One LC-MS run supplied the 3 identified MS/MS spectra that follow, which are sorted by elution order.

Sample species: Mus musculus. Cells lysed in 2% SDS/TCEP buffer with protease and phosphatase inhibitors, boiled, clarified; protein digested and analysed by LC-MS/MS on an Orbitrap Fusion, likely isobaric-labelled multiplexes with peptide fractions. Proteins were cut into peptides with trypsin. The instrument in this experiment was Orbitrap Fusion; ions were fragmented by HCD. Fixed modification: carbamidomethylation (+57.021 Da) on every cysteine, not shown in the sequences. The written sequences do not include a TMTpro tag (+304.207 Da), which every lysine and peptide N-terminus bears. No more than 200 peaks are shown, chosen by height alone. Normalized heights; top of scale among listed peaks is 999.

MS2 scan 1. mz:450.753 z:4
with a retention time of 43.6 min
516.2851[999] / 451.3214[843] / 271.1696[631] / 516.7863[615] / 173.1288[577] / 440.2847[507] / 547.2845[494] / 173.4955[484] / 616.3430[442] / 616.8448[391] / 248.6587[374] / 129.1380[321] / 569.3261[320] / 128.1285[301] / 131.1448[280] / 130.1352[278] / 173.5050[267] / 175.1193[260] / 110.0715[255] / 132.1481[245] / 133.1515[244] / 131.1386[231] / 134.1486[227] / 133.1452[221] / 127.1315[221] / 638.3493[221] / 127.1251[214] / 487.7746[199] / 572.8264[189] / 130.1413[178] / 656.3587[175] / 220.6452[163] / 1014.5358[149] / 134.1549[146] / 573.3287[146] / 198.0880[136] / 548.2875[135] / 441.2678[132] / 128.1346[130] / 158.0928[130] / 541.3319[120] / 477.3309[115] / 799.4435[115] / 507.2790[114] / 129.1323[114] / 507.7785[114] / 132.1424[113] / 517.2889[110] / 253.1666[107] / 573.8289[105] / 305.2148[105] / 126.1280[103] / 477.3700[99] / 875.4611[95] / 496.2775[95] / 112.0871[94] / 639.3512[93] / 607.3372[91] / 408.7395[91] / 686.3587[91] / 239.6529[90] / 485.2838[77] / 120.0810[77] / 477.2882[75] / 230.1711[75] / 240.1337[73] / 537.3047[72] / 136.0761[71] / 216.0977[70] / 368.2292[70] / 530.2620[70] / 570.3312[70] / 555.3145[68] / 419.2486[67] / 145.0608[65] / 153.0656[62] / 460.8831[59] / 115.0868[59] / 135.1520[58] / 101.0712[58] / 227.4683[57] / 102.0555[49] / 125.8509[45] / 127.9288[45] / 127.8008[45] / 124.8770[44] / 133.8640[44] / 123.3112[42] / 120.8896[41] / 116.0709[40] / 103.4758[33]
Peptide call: TYSLGSALRPSTSR
Probability: 99%
Modifications: only the fixed ones; Chemical formula: C71[13C]7H131N21[15N]2O25; Order not shown by the fragments: T1-Y2, S6-A7, L8-R9, P10-S13
Labelled peaks: 112.0871 is immonium R-17, 126.1280 is reporter ion, 127.1251 is reporter ion, 127.1315 is reporter ion, 128.1285 is reporter ion, 128.1346 is reporter ion, 129.1323 is reporter ion, 129.1380 is reporter ion, 130.1352 is reporter ion, 130.1413 is reporter ion, 131.1386 is reporter ion, 131.1448 is reporter ion, 132.1424 is reporter ion, 132.1481 is reporter ion, 133.1452 is reporter ion, 133.1515 is reporter ion, 134.1486 is reporter ion, 134.1549 is reporter ion, 135.1520 is reporter ion, 136.0761 is immonium Y, 145.0608 is internal-GS, 158.0928 is y1-17, 175.1193 is y1, 198.0880 is internal-GSA-18, 216.0977 is internal-GSA, 305.2148 is intact tag, 408.7395 is y7^2+, 487.7746 is y9^2+, 507.2790 is y10-18^2+, 507.7785 is y10-18^2+ isotope, 516.2851 is y10^2+, 516.7863 is y10^2+ isotope, 517.2889 is y10^2+ 2nd isotope, 530.2620 is y5-17, 541.3319 is a2, 547.2845 is y5, 548.2875 is y5 isotope, 569.3261 is b2, 570.3312 is b2 isotope, 572.8264 is y11^2+, 573.3287 is y11^2+ isotope, 573.8289 is y11^2+ 2nd isotope, 607.3372 is y12-18^2+, 616.3430 is y12^2+, 616.8448 is y12^2+ isotope, 638.3493 is b3-18, 639.3512 is b3-18 isotope, 656.3587 is b3, 686.3587 is y6-17, 799.4435 is y7-17, 1014.5358 is y10-17

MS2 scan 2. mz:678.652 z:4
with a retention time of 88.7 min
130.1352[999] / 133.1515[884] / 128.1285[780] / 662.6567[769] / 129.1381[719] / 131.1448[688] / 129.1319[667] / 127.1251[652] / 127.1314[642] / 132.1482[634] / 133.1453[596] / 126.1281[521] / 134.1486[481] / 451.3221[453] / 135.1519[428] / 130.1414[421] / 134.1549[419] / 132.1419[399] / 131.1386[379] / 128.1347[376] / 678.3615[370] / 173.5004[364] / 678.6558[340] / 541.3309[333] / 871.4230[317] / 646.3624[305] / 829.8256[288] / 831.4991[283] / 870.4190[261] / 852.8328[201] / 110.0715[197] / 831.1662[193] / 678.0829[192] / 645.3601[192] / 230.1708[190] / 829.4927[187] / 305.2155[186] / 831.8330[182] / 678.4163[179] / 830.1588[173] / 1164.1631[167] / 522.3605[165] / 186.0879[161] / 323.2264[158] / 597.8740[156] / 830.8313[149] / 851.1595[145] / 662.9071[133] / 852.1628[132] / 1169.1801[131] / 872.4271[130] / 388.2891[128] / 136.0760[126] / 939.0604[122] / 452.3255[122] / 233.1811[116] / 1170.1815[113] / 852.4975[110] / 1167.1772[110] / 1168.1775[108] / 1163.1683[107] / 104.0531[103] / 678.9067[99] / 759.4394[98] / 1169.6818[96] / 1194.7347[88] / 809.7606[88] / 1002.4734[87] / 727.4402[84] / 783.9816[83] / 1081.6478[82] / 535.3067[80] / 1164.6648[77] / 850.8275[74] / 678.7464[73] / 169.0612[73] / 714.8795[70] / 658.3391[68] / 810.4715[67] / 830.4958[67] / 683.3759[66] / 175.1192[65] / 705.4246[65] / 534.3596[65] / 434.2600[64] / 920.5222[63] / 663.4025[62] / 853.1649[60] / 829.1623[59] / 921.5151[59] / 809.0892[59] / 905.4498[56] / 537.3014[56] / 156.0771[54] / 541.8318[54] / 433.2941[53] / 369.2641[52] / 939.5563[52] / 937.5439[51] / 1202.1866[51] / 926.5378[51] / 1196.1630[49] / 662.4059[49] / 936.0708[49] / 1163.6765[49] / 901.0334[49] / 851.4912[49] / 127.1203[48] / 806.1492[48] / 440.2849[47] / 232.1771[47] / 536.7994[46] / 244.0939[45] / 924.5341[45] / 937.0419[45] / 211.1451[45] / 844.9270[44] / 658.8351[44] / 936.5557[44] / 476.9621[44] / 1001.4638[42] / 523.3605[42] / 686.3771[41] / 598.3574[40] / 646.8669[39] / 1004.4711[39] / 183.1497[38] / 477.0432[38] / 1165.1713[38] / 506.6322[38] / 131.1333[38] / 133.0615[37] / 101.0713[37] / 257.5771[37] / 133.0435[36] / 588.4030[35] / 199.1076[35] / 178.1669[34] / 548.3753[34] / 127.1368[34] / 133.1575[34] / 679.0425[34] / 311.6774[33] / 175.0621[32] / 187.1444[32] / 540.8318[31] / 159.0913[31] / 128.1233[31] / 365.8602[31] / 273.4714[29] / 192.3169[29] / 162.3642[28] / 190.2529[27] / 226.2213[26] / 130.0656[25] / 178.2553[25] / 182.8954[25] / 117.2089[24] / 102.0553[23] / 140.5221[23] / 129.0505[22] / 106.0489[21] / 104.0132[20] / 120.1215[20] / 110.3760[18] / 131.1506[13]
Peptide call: KQTDIPNKFEM[Oxidation]K
Probability: 95%
Modifications: oxidation on M11; Chemical formula: C97[13C]28H207N21[15N]8O33S; Order not shown by the fragments: T3-D4, P6-F9
Labelled peaks: 101.0713 is immonium Q, 102.0553 is immonium E, 104.0531 is immonium M, 126.1281 is reporter ion, 127.1203 is reporter ion, 127.1251 is reporter ion, 127.1314 is reporter ion, 127.1368 is reporter ion, 128.1233 is reporter ion, 128.1285 is reporter ion, 128.1347 is reporter ion, 129.1319 is reporter ion, 129.1381 is reporter ion, 130.1352 is reporter ion, 130.1414 is reporter ion, 131.1333 is reporter ion, 131.1386 is reporter ion, 131.1448 is reporter ion, 131.1506 is reporter ion, 132.1419 is reporter ion, 132.1482 is reporter ion, 133.1453 is reporter ion, 133.1515 is reporter ion, 133.1575 is reporter ion, 134.1486 is reporter ion, 134.1549 is reporter ion, 135.1519 is reporter ion, 305.2155 is intact tag, 369.2641 is b1^2+, 433.2941 is b2^2+, 451.3221 is y1, 452.3255 is y1 isotope, 506.6322 is y7^3+, 534.3596 is y2-64, 541.3309 is b4^2+, 541.8318 is b4^2+ isotope, 597.8740 is b5^2+, 598.3574 is y2, 662.4059 is b9^3+, 662.6567 is parent-64^4+, 662.9071 is parent-64^4+ isotope, 663.4025 is y3-64, 678.6558 is parent^4+, 678.9067 is parent^4+ isotope, 705.4246 is b10^3+, 727.4402 is y7-64^2+, 759.4394 is y7^2+, 810.4715 is y4-64, 1081.6478 is b4, 1194.7347 is b5

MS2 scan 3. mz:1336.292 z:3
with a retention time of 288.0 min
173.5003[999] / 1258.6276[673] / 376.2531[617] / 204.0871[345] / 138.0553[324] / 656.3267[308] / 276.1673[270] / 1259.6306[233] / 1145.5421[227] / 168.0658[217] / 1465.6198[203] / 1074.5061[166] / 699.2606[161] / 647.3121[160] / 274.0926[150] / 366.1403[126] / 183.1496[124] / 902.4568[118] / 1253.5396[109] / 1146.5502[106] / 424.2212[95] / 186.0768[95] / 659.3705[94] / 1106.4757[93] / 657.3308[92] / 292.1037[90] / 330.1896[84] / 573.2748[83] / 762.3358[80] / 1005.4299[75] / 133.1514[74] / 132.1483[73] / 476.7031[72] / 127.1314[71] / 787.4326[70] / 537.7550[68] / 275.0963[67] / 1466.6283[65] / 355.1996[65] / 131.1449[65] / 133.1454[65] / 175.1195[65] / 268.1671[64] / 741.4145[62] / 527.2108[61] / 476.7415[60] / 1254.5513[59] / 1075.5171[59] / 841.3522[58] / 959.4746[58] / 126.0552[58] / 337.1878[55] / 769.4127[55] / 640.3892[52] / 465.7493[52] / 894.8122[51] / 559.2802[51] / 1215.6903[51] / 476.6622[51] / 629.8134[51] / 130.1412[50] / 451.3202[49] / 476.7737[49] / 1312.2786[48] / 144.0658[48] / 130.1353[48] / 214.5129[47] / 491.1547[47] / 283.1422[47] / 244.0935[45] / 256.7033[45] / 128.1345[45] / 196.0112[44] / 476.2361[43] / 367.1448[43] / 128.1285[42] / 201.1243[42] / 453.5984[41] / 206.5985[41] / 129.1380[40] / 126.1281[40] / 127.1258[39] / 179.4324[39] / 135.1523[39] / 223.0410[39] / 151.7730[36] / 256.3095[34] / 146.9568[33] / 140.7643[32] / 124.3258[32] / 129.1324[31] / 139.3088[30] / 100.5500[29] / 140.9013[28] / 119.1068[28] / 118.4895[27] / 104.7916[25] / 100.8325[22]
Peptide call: APGEQDGDALPLGSSVDILATDDPDFTQDDQQDTR
Probability: 90%
Modifications: only the fixed ones; Chemical formula: C161[13C]7H261N43[15N]2O68; Order not shown by the fragments: P2-E4, P11-D23, P24-D25, Q28-D29, Q31-D33
Labelled peaks: 126.1281 is reporter ion, 127.1258 is reporter ion, 127.1314 is reporter ion, 128.1285 is reporter ion, 128.1345 is reporter ion, 129.1324 is reporter ion, 129.1380 is reporter ion, 130.1353 is reporter ion, 130.1412 is reporter ion, 131.1449 is reporter ion, 132.1483 is reporter ion, 133.1454 is reporter ion, 133.1514 is reporter ion, 135.1523 is reporter ion, 175.1195 is y1, 244.0935 is internal-GDA, 268.1671 is internal-PLG, 276.1673 is y2, 355.1996 is internal-PLGS, 376.2531 is b1, 527.2108 is internal-PGEQD, 647.3121 is y5, 659.3705 is b4, 762.3358 is y6, 769.4127 is b5-18, 787.4326 is b5, 902.4568 is b6, 959.4746 is b7, 1005.4299 is y8, 1074.5061 is b8, 1075.5171 is b8 isotope, 1106.4757 is y9, 1145.5421 is b9, 1146.5502 is b9 isotope, 1253.5396 is y10, 1254.5513 is y10 isotope, 1258.6276 is b10, 1259.6306 is b10 isotope, 1465.6198 is y12, 1466.6283 is y12 isotope